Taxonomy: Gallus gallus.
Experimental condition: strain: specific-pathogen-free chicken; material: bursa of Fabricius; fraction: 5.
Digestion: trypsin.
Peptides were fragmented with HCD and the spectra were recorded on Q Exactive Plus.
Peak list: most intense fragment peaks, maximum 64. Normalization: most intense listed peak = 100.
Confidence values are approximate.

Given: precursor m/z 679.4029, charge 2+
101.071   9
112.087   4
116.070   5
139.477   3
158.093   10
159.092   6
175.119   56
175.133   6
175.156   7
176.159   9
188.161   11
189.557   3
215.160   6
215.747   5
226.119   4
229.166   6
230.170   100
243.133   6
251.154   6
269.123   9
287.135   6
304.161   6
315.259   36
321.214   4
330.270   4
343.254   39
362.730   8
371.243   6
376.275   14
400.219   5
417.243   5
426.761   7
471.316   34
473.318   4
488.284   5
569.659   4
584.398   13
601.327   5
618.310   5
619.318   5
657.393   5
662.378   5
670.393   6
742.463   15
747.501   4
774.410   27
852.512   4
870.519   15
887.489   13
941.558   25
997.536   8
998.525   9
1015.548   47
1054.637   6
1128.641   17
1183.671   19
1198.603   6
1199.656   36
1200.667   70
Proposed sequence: [+229.1629]-IQIGTQAIER
Match confidence: very high, 99%
PTMs: a TMT 6/10/11-plex tag on the N-terminus; Chemical formula: C56[13C]4H105N16[15N]O18; Calculated monoisotopic mass: 1356.7928 Da; Bond coverage: 8 of 9; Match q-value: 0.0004; From protein: Ubiquitin protein ligase E3 component n-recognin 4 (UBR4, A0A8V0ZKZ2); Order taken from the database: G4-T5
Labelled peaks:
101.071   9 imm. Q
112.087   4 imm. R-NH3
116.070   5 none
139.477   3 none
158.093   10 y1-NH3+
159.092   6 none
175.119   56 y1+
175.133   6 none
175.156   7 none
176.159   9 none
188.161   11 none
189.557   3 none
215.160   6 none
215.747   5 none
226.119   4 none
229.166   6 none
230.170   100 intact tag
243.133   6 IE internal
251.154   6 none
269.123   9 none
287.135   6 y2-NH3+
304.161   6 y2+
315.259   36 a1+
321.214   4 none
330.270   4 none
343.254   39 b1+
362.730   8 none
371.243   6 none
376.275   14 none
400.219   5 y3-NH3+
417.243   5 y3+
426.761   7 none
471.316   34 b2+
473.318   4 none
488.284   5 y4+
569.659   4 none
584.398   13 b3+
601.327   5 none
618.310   5 none
619.318   5 none
657.393   5 none
662.378   5 none
670.393   6 p-H2O++
742.463   15 b5+
747.501   4 none
774.410   27 y7+
852.512   4 b6-H2O+
870.519   15 b6+
887.489   13 y8+
941.558   25 b7+
997.536   8 y9-H2O+
998.525   9 y9-NH3+
1015.548   47 y9+
1054.637   6 b8+
1128.641   17 none
1183.671   19 b9+
1198.603   6 none
1199.656   36 none
1200.667   70 none